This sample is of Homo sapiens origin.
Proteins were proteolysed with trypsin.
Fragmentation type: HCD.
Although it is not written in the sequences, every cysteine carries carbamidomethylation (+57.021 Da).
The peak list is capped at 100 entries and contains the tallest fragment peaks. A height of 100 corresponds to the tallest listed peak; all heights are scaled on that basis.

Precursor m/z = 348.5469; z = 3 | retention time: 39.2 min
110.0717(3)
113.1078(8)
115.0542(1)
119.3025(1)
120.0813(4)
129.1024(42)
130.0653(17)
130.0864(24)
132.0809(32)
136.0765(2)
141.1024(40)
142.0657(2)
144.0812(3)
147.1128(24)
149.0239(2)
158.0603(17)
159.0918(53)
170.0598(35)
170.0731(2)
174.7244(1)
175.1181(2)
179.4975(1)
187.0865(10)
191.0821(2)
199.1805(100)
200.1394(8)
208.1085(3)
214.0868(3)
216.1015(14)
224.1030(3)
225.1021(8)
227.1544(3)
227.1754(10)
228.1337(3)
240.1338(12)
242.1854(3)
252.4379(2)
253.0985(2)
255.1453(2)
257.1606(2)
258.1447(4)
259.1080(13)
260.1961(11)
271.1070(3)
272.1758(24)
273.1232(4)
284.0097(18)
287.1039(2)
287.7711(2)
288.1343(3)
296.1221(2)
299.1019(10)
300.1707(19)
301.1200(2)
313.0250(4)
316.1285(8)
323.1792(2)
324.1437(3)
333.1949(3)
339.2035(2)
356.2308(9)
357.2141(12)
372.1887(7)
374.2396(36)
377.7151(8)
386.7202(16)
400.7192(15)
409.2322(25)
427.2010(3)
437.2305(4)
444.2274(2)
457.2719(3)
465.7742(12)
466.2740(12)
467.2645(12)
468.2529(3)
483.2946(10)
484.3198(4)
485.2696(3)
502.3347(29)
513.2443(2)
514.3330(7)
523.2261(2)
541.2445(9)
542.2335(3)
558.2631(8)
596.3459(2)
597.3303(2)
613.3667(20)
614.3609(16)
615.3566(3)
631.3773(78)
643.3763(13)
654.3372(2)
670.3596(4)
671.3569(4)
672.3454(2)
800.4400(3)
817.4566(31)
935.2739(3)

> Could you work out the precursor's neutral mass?
With 1.00728 as the proton mass, (m/z − 1.00728) × 3 = 1042.619 Da.

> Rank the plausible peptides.
LIWEKNLK [secure, 99%]

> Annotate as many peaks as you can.
y1 = 147.1128, y2 = 260.1961, y3 = 374.2396, y4 = 502.3347, y5 = 631.3773, y6 = 817.4566, y6^2 = 409.2322, y7^2 = 465.7742, b2 = 227.1754, y1-H2O = 129.1024, y1-NH3 = 130.0864, y2-H2O = 242.1854, y3-H2O = 356.2308, y3-NH3 = 357.2141, y5-H2O = 613.3667, y6-NH3^2 = 400.7192, a2 = 199.1805, int. NL-CO = 200.1394, int. NL = 228.1337, int. EK-H2O = 240.1338, int. EK = 258.1447, int. IW-CO = 272.1758, int. WE-CO = 288.1343, int. IW = 300.1707, int. WE = 316.1285, int. EKN = 372.1887, int. WEK = 444.2274, int. EKNL = 485.2696, int. WEKN = 558.2631, immonium W = 159.0918, y7^2 M+1 = 466.2740